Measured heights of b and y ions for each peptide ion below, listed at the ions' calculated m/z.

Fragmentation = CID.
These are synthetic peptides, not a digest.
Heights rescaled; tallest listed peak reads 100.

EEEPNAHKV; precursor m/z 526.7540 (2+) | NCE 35
246.18 24 y2
259.09 12 b2
333.19 53 y6++
383.24 20 y3
397.71 9 y7++
404.17 3 b7++
454.28 8 y4
462.23 21 y8++
468.21 34 b8++
568.32 10 y5
665.37 100 y6
670.27 6 b6
794.42 33 y7
807.33 17 b7
923.46 3 y8
935.42 5 b8

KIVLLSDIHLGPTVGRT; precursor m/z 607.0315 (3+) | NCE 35
216.63 1 y4++
242.19 4 b2
267.16 1 y5++
276.17 1 y2
315.68 4 y6++
333.19 6 y3
341.25 3 b3
344.19 1 y7++
385.24 1 b7++
400.73 1 y8++
432.26 1 y4
454.34 6 b4
469.26 11 y9++
510.32 31 b9++
525.81 94 y10++
533.30 4 y5
566.86 36 b10++
583.32 4 y11++
595.37 27 b11++
626.84 16 y12++
630.36 28 y6
654.45 2 b6
683.38 19 y13++
687.38 58 y7
694.42 1 b13++
739.92 39 y14++
743.95 1 b14++
769.48 50 b7
789.45 100 y15++
800.46 32 y8
846.00 78 y16++
850.51 4 b16++
882.57 9 b8
937.52 4 y9
1019.62 4 b9
1050.61 3 y10
1132.71 1 b10
1165.63 1 y11
1189.73 1 b11
1252.66 2 y12
1365.75 1 y13
1478.83 1 y14

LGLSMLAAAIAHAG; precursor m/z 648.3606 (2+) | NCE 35
284.14 7 y3
284.20 7 b3
341.19 1 y8++
355.17 8 y4
371.23 2 b4
397.73 1 y9++
463.25 2 y10++
468.26 13 y5
502.27 8 b5
506.77 5 y11++
539.29 16 y6
563.31 15 y12++
575.33 18 b12++
591.82 24 y13++
610.33 100 y7
610.84 100 b13++
615.35 26 b6
681.37 15 y8
686.39 8 b7
757.43 8 b8
794.45 12 y9
828.46 13 b9
925.49 9 y10
941.55 9 b10
1012.52 14 y11
1012.59 14 b11
1125.61 1 y12
1149.64 1 b12
1182.63 2 y13

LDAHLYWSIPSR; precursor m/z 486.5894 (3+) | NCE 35
175.12 1 y1
180.11 5 y3++
219.11 1 b4++
229.12 3 b2
236.65 2 y4++
262.15 2 y2
280.16 1 y5++
300.16 1 b3
357.18 1 b6++
359.20 100 y3
373.20 3 y6++
437.21 3 b4
450.22 12 b7++
454.73 1 y7++
472.29 10 y4
493.74 5 b8++
511.28 2 y8++
550.28 64 b9++
550.30 64 b5
559.32 9 y5
615.32 6 y10++
642.32 1 b11++
672.84 2 y11++
713.36 2 b6
745.40 1 y6
899.44 3 b7
908.46 1 y7
986.47 9 b8
1099.56 2 b9

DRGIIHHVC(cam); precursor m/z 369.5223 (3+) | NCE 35
136.57 1 b2++
165.08 1 b3++
179.05 55 y1
208.09 4 y3++
221.62 1 b4++
272.14 1 b2
276.62 5 y4++
278.12 14 y2
278.17 14 b5++
329.16 1 b3
333.16 14 y5++
346.70 4 b6++
389.71 1 y6++
415.18 94 y3
415.23 94 b7++
418.22 1 y7++
442.24 24 b4
464.76 100 b8++
496.27 1 y8++
552.23 15 y4
555.32 6 b5
665.32 1 y5
692.38 22 b6
829.44 1 b7

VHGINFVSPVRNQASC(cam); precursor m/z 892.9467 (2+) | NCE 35
266.08 1 y2
294.16 8 b3
337.12 1 y3
407.24 5 b4
465.18 1 y4
466.22 1 y8++
476.26 1 b9++
521.28 7 b5
579.22 2 y5
668.35 23 b6
689.83 1 y12++
724.89 23 b13++
735.32 20 y6
746.37 6 y13++
760.41 72 b14++
767.42 54 b7
774.88 6 y14++
803.93 75 b15++
834.39 11 y7
843.41 40 y15++
854.45 27 b8
931.44 58 y8
951.50 2 b9
1018.47 100 y9
1050.57 16 b10
1117.54 35 y10
1206.67 10 b11
1264.61 20 y11
1320.72 3 b12
1378.65 34 y12
1448.78 3 b13
1491.74 7 y13
1519.81 2 b14
1548.76 55 y14
1606.84 1 b15